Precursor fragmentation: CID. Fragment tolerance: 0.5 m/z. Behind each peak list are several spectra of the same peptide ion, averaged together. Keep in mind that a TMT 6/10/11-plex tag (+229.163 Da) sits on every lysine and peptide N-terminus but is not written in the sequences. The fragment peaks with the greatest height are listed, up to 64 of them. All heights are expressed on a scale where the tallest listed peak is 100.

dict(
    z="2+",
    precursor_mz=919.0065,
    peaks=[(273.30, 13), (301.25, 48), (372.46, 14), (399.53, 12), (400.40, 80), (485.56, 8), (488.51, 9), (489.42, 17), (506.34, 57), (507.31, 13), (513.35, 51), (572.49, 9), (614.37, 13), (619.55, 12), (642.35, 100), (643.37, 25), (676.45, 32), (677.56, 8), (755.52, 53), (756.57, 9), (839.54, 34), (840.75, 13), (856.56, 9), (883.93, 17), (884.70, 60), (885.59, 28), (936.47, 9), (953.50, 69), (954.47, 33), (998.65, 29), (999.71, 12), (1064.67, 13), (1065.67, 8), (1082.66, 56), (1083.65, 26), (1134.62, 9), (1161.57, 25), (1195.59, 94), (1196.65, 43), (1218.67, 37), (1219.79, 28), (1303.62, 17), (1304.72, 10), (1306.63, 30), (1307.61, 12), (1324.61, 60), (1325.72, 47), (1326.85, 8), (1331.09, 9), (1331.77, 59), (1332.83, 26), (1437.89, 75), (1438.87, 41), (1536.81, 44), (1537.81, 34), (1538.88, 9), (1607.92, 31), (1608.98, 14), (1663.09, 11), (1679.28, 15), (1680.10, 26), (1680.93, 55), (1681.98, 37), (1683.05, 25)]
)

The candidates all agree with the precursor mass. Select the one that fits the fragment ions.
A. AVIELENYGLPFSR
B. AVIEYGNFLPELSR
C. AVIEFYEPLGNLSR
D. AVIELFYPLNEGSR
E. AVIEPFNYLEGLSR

Pick A, AVIELENYGLPFSR.

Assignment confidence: 0.99
Marked peaks: y4 at 506.34, y5 at 619.55, y6 at 676.45, y7 at 839.54, y8 at 953.50, y9 at 1082.66, y10 at 1195.59, y11 at 1324.61, y12 at 1437.89, y13 at 1536.81, b1 at 301.25, b2 at 400.40, b3 at 513.35, b4 at 642.35, b5 at 755.52, b6 at 884.70, b7 at 998.65, b8 at 1161.57, b9 at 1218.67, b10 at 1331.77, y8-NH3 at 936.47, a1 at 273.30, a2 at 372.46, a4 at 614.37, a6 at 856.56, y4 isotope at 507.31, b4 isotope at 643.37, y6 isotope at 677.56, b5 isotope at 756.57, b6 isotope at 885.59, y8 isotope at 954.47, b7 isotope at 999.71, y9 isotope at 1083.65, y10 isotope at 1196.65, b9 isotope at 1219.79, y11 isotope at 1325.72, b10 isotope at 1332.83, y12 isotope at 1438.87, y13 isotope at 1537.81